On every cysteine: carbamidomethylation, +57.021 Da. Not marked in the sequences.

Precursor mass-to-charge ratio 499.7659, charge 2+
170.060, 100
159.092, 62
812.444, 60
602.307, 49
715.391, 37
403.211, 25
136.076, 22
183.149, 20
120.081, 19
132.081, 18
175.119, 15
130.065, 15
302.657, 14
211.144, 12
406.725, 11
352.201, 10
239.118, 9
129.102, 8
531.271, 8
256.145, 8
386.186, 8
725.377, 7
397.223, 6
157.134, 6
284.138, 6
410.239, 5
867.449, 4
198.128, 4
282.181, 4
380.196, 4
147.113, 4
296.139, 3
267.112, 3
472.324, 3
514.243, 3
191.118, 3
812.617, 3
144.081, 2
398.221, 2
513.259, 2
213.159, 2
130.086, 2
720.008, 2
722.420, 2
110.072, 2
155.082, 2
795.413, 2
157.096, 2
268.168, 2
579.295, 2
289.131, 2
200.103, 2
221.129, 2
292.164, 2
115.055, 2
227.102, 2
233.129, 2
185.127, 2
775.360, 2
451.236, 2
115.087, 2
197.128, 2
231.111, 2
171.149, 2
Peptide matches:
1. WPLAQPMR - confident
Modifications: none | Molecular formula: C46H71N13O10S | Error: +0.5 ppm | Bonds covered: 6 of 7 | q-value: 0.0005 | Source protein: glutamate synthase (ferredoxin) (LOC100827937, I1GRK9)
Interpreted peaks:
| m/z | ion |
|---|---|
| 157.134 | int. LA-CO |
| 159.092 | imm. W |
| 175.119 | y1 |
| 183.149 | int. PL-CO |
| 185.127 | int. LA |
| 200.103 | int. AQ |
| 211.144 | int. PL |
| 256.145 | a2 |
| 282.181 | int. PLA |
| 284.138 | b2 |
| 289.131 | y2-NH3 |
| 386.186 | y3-NH3 |
| 397.223 | b3 |
| 403.211 | y3 |
| 406.725 | y7(2+) |
| 410.239 | int. PLAQ |
| 513.259 | y4-H2O |
| 514.243 | y4-NH3 |
| 531.271 | y4 |
| 579.295 | b5-NH3 |
| 602.307 | y5 |
| 715.391 | y6 |
| 795.413 | y7-NH3 |
| 812.444 | y7 |

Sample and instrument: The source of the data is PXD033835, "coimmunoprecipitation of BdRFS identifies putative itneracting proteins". The analysed material came from Brachypodium distachyon. Sample conditions: material: leaf; health: healthy; extract: co-immunoprecipitation eluate, in-gel trypsin digest. Digestion of the proteins employed trypsin. How were the spectra acquired? On Q Exactive HF, using HCD.